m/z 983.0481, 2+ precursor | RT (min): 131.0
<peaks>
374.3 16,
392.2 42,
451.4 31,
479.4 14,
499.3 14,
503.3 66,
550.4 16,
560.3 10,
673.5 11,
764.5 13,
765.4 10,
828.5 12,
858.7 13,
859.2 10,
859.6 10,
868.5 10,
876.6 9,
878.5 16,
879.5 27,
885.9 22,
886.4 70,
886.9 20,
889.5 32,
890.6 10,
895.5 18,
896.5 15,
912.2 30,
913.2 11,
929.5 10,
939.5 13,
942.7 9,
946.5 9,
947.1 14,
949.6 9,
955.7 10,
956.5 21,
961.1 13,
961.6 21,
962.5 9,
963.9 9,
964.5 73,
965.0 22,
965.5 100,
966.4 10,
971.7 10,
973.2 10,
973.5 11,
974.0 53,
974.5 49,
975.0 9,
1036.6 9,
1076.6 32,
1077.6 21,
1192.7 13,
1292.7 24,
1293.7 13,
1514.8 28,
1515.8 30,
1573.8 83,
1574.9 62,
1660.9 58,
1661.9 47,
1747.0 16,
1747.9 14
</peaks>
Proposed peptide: (+304.21)-SPALTDFTFMVK(+304.21) 0.99
Modifications: an iTRAQ 8-plex tag on the N-terminus and an iTRAQ 8-plex tag on K12 | Elemental formula: C77[13C]14H145N19[15N]2O24S | Monoisotopic mass: 1964.0902 Da | Explained intensity: 35% | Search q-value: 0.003 | Species: Homo sapiens
Peak assignments:
* 1573.8 = y11
* 1574.9 = y11 isotope
* 974.0 = p-H2O²⁺
* 392.2 = b1
* 1076.6 = y6
* 889.5 = b6
* 451.4 = y1
* 1515.8 = b11 isotope
* 1514.8 = b11
* 1292.7 = y8
* 1077.6 = y6 isotope
* 550.4 = y2
* 1293.7 = y8 isotope
* 828.5 = y4
* 673.5 = b4
* 890.6 = b6 isotope
* 929.5 = y5
* 560.3 = b3
* 1036.6 = b7

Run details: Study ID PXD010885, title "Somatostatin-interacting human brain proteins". Sampled organism(s): Homo sapiens. Conditions of this sample: material: brain frontal lobe extract; clinical group: non-dementia postmortem; extract: streptavidin affinity capture eluate with biotinylated somatostatin peptide baits; mixed baits: SST28, SST14, SST14Δ7–10 control. Enzyme used for proteolysis: trypsin. Instrument: Orbitrap Fusion ETD; fragmentation: CID. MS2 resolution: low (0.5 m/z tolerance).